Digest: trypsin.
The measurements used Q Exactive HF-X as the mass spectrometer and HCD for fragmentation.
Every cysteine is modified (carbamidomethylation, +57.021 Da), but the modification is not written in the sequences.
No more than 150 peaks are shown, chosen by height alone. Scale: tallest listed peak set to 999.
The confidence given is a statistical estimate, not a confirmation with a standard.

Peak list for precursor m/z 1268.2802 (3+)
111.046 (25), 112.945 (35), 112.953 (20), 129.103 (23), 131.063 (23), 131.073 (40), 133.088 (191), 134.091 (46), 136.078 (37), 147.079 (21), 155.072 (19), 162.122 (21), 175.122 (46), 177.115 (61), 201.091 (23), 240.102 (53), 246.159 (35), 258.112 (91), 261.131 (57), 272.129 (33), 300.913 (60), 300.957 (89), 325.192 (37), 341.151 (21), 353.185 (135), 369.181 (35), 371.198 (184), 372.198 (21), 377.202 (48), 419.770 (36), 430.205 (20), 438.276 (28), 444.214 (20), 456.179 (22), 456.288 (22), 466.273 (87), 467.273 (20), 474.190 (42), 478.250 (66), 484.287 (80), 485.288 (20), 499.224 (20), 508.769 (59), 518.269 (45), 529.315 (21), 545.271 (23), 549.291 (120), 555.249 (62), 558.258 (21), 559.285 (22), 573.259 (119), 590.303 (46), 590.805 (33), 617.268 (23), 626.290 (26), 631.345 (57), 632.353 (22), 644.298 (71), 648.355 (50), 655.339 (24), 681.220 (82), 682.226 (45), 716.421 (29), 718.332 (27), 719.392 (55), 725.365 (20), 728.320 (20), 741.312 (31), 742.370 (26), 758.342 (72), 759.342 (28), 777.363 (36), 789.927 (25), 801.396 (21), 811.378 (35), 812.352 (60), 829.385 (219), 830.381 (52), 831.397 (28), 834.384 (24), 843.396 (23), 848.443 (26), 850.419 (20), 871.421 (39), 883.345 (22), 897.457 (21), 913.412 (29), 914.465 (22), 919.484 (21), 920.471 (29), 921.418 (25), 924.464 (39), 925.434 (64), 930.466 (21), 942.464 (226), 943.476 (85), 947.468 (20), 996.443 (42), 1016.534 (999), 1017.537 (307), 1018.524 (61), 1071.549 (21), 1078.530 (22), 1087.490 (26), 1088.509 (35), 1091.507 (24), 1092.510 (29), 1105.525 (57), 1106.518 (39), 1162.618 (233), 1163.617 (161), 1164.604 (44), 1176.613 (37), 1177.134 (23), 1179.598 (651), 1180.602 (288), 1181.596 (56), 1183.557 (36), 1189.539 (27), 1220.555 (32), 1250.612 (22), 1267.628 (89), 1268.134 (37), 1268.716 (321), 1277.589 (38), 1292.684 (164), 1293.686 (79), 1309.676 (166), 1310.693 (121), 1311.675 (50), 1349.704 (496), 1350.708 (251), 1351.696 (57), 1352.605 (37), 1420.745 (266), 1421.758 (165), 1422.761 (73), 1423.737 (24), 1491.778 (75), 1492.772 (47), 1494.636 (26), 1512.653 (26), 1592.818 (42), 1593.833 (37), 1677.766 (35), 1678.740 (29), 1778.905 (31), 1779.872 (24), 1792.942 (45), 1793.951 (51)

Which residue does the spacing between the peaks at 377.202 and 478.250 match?
The match is threonine (T): gap 101.048, residue mass 101.048.

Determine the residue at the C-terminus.
Arginine [R].

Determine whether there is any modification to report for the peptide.
Yes, it is modified: oxidation on M18.

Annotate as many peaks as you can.
175.12: y(1)+; 246.16: y(2)+; 377.20: y(3)+; 478.25: y(4)+; 549.29: y(5)+; 648.36: y(6)+; 719.39: y(7)+; 848.44: y(8)+; 919.48: y(9)+; 1016.53: y(10)+; 508.77: y(10)++; 1179.60: y(11)+; 590.30: y(11)++; 1292.68: y(12)+; 1349.70: y(13)+; 1420.75: y(14)+; 1491.78: y(15)+; 1592.82: y(16)+; 1778.91: y(18)+; 201.09: b(2)+; 272.13: b(3)+; 474.19: b(5)+; 573.26: b(6)+; 644.30: b(7)+; 758.34: b(8)+; 829.39: b(9)+; 942.46: b(10)+; 1105.53: b(11)+; 1220.56: b(12)+; 1277.59: b(13)+; 1677.77: b(17)+; 924.46: y(19)-H2O++; 341.15: b(4)-H2O+; 456.18: b(5)-H2O+; 555.25: b(6)-H2O+; 626.29: b(7)-H2O+; 741.31: b(8)-NH3+; 811.38: b(9)-H2O+; 812.35: b(9)-NH3+; 925.43: b(10)-NH3+; 1088.51: b(11)-NH3+; 914.47: a(10)+; 261.13: int(IM[+15.9949]); 369.18: int(PAEA); 371.20: int(AEAV); 136.08: immonium Y; 372.20: int(AEAV) isotope; 590.81: y(11)++ isotope; 759.34: b(8)+ isotope; 830.38: b(9)+ isotope; 1017.54: y(10)+ isotope; 1180.60: y(11)+ isotope; 1181.60: y(11)+ 2nd isotope; 1293.69: y(12)+ isotope; 1350.71: y(13)+ isotope; 1421.76: y(14)+ isotope; 1422.76: y(14)+ 2nd isotope; 1492.77: y(15)+ isotope; 1593.83: y(16)+ isotope

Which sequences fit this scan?
AEASDVANAIYDGTDAIM[+15.9949]LSGETAAGLYPAEAVATMAR, secure

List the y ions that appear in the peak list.
y1, y2, y3, y4, y5, y6, y7, y8, y9, y10, y11, y12, y13, y14, y15, y16 and y18.